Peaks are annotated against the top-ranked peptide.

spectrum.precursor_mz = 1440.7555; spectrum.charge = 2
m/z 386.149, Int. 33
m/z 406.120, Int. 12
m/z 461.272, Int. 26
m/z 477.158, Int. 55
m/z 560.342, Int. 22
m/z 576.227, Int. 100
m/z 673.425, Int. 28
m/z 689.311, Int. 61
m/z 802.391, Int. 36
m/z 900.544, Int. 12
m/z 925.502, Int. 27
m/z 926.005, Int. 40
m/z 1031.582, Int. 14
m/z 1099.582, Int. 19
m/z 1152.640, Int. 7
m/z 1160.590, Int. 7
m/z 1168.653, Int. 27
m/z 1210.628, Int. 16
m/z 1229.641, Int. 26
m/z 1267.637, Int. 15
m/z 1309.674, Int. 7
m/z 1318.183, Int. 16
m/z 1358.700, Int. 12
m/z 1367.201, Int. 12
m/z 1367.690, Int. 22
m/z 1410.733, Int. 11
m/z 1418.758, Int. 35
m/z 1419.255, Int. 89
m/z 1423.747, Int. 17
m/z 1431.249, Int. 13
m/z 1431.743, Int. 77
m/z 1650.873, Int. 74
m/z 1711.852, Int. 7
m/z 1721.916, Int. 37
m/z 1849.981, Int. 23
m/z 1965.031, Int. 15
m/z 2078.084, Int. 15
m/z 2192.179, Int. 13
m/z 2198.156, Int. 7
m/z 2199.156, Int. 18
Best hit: none found
Observed mass: 2879.496 Da

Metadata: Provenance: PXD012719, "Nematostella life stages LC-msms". Sample: Nematostella vectensis. Protein digestion was performed with trypsin. Acquisition details: instrument Q Exactive, fragmentation HCD.